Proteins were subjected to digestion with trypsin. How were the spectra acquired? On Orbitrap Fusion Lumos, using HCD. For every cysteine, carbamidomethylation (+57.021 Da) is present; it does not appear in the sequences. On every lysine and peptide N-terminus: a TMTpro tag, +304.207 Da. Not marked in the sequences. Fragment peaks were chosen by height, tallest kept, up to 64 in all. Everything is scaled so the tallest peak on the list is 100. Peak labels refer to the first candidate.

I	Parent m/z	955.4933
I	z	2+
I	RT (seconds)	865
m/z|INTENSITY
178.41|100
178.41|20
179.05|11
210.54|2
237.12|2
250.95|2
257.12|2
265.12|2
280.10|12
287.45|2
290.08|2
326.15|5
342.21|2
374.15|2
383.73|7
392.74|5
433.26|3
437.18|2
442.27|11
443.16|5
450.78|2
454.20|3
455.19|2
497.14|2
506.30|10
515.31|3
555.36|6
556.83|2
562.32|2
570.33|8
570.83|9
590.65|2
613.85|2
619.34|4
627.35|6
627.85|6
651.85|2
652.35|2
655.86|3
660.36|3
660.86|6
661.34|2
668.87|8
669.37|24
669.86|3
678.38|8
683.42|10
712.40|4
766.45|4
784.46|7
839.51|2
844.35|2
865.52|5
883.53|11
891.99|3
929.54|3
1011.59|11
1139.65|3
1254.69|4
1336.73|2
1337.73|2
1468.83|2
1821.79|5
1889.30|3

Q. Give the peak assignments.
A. y1 +C = 179.05, y2 +T = 280.10, y3 +Y = 443.16, b1 +H = 442.27, b2 +L = 555.36, b3 +Q = 683.42, b4 +T = 784.46, b5 +V = 883.53, b6 +Q = 1011.59, b6(2+) = 506.30, b7 +Q = 1139.65, b7(2+) = 570.33, b8(2+) +N = 627.35, b4-H2O = 766.45, b5-H2O = 865.52, b9-H2O = 1336.73, b9-H2O(2+) = 668.87, b7(2+)+i = 570.83, b8(2+)+i = 627.85, b9-H2O+i = 1337.73

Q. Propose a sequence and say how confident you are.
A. HLQTVQQNTIYTC
Estimated probability: 99%

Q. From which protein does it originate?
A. Kynurenine--oxoglutarate transaminase 3 (KYAT3, Q6YP21), residues 301 to 313.

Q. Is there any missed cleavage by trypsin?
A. It has none.